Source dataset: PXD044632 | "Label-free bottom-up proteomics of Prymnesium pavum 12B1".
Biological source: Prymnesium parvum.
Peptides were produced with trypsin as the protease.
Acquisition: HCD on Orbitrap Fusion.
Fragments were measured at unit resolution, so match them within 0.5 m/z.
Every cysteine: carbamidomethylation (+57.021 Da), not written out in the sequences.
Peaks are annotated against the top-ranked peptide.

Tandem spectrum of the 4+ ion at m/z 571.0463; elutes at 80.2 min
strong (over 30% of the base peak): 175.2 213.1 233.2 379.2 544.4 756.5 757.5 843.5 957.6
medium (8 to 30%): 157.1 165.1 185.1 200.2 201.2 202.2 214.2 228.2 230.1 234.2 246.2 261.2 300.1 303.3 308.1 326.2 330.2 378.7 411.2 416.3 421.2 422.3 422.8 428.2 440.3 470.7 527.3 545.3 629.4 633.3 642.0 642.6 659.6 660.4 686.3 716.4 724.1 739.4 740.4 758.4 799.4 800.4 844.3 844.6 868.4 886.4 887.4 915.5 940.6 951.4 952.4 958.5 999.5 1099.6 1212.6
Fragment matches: y1 175.2 | y2 303.3 | y3 416.3 | y4 544.4 | y5 659.6 | y5^2+ 330.2 | y6 756.5 | y6^2+ 379.2 | y7 843.5 | y8 957.6 | y11^2+ 642.0 | b2 261.2 | b3 421.2 | b7 799.4 | b9 999.5 | y8-17 940.6 | a2 233.2 | y7^2+ or y11-18^3+ 422.3 | y4 M+1 545.3 | y6 M+1 757.5
Rank 1: IFCIHAGLSPDLNSPDQIKR - 0.98
Chemical formula: C100H161N29O30S | Monoisotopic mass: 2280.1685 Da | Precursor mass error: -5.4 ppm | Intensity explained: 44% | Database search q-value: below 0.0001 | Species: Prymnesium parvum | Neutral mass: 2280.156 Da | Order taken from the database: I1-F2, I4-G7, L8-S9, P10-L12